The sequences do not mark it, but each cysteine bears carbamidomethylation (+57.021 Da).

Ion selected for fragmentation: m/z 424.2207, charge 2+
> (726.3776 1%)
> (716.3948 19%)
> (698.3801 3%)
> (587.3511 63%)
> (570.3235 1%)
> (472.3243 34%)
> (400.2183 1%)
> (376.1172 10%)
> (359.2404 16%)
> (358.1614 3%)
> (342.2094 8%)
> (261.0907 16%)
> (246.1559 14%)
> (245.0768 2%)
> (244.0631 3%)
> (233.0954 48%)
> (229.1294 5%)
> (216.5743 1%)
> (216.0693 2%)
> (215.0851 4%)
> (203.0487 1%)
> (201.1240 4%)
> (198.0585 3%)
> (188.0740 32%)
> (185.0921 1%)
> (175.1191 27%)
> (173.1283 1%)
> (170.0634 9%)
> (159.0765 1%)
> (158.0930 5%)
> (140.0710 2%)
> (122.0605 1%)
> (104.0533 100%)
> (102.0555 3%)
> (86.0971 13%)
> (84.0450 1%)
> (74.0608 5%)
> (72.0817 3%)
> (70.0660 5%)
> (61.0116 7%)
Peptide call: MEDLLAR
ID confidence: 75%
Precursor neutral mass: 846.427 Da
Fragment annotation:
m/z 84.0450: Imm-E-H2O
m/z 86.0971: Imm-L/I
m/z 102.0555: Imm-E
m/z 104.0533: Imm-M
m/z 158.0930: y1-NH3
m/z 175.1191: y1
m/z 229.1294: y2-NH3
m/z 233.0954: a2
m/z 245.0768: internal ED
m/z 246.1559: y2
m/z 261.0907: b2
m/z 358.1614: internal EDL
m/z 359.2404: y3
m/z 376.1172: b3
m/z 472.3243: y4
m/z 570.3235: y5-NH3
m/z 587.3511: y5
m/z 698.3801: y6-H2O
m/z 716.3948: y6

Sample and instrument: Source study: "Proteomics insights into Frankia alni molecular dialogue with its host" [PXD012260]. The sample comes from Frankia alni ACN14a. Proteolysis: trypsin. MS used: Q Exactive.